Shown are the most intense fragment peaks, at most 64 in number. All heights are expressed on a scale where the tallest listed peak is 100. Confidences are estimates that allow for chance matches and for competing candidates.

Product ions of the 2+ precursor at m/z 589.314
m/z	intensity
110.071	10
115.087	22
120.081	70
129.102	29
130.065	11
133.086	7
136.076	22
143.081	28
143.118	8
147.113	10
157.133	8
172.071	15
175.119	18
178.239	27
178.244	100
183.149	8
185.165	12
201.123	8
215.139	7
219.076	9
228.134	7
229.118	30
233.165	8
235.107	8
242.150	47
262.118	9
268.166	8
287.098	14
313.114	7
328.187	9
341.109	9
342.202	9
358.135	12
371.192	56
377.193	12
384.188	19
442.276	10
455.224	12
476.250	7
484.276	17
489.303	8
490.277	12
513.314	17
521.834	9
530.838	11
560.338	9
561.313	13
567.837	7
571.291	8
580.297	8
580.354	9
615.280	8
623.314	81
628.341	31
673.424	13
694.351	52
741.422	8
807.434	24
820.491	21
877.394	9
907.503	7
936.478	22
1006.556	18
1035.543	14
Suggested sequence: [Carbamyl]-QDAFLALTQK
Confidence: 75%
Ion assignments: F immonium (120.081) | y_1-H2O (129.102) | y_1 (147.113) | b_1 (172.071) | b_2 (287.098) | b_3-NH3 (341.109) | b_3 (358.135) | y_4 (489.303) | y_5 (560.338) | y_6 (673.424) | y_7 (820.491) | y_9 (1006.556)

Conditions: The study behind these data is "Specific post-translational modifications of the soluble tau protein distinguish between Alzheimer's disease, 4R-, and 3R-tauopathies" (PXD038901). The analysed material came from Homo sapiens. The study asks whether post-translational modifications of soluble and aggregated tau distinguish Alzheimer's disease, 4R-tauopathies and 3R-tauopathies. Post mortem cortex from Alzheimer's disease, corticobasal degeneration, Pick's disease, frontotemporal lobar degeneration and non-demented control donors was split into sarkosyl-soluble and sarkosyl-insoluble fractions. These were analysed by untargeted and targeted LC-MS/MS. Recorded for this sample: material: post mortem brain cortex. The digesting enzyme was trypsin. Which instrument and fragmentation? Orbitrap Fusion Lumos and HCD.